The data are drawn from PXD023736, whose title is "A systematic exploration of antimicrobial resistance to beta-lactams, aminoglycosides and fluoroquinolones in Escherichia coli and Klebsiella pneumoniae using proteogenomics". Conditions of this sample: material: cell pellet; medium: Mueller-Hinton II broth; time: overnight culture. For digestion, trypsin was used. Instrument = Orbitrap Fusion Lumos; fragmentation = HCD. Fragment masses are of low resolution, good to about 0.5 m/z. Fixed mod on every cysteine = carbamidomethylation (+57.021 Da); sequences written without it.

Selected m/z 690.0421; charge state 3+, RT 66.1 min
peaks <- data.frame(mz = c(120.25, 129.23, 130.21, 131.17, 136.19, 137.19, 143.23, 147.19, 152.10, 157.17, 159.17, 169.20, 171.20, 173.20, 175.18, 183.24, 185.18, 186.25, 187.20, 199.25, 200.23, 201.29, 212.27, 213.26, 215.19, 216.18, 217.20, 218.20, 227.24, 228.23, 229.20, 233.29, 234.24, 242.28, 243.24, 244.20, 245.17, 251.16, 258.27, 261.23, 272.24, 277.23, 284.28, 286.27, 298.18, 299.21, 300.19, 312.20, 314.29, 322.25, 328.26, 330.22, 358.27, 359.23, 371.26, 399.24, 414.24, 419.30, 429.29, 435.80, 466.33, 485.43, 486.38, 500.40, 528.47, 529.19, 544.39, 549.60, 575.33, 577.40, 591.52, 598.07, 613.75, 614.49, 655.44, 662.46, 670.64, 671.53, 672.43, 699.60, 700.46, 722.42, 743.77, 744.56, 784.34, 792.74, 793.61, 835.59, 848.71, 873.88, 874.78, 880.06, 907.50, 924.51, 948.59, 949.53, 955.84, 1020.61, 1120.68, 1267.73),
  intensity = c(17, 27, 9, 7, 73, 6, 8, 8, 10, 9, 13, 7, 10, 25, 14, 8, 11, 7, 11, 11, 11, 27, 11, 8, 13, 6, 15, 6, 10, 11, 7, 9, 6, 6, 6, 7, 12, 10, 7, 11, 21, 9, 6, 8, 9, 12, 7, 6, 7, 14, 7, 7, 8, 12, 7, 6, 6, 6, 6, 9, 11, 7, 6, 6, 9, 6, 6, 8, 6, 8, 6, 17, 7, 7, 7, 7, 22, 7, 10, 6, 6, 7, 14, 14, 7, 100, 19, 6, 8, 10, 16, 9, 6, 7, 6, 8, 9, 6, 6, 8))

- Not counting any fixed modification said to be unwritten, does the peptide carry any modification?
  No modification to report.

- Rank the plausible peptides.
    SAYYPFLQELALPRPFR, near certain, 98%

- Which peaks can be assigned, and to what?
  imm. F: 120.25
imm. Y: 136.19
y1-H2O: 157.17
b2: 159.17
y1: 175.18
y2 or b3: 322.25
y3: 419.30
y4: 575.33
b10-H2O 2+: 598.07
y11 2+: 670.64
y5: 672.43
y13 2+: 792.74
b15 2+ or y14 2+: 873.88
y15 2+: 955.84

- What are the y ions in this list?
  y1, y3, y4, y5, y11, y13 and y15.

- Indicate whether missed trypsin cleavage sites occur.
  Zero missed sites.